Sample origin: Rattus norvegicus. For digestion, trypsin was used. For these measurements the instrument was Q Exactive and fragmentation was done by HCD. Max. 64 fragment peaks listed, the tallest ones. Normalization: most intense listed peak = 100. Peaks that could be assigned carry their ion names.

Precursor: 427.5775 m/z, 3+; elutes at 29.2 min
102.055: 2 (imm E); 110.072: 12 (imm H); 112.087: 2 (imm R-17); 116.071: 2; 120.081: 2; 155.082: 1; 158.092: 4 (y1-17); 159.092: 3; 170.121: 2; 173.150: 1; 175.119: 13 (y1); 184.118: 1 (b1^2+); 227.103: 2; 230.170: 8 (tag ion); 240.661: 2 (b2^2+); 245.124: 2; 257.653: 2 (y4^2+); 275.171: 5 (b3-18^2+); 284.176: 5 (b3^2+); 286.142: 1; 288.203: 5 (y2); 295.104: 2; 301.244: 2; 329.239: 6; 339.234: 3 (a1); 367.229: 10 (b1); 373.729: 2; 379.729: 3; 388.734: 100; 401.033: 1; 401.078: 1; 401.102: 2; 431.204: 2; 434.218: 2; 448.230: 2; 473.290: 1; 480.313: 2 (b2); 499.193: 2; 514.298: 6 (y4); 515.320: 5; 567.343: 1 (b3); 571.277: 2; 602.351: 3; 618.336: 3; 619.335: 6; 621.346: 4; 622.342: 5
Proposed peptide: (+229.16)-HLSAEPELR (very strong)
Precursor mass error: +1.5 ppm
Matched intensity: 32%
Bond coverage: 6 of 8
Measured neutral mass: 1279.711 Da
Residues whose order the peaks leave open: A4-E5, P6-E7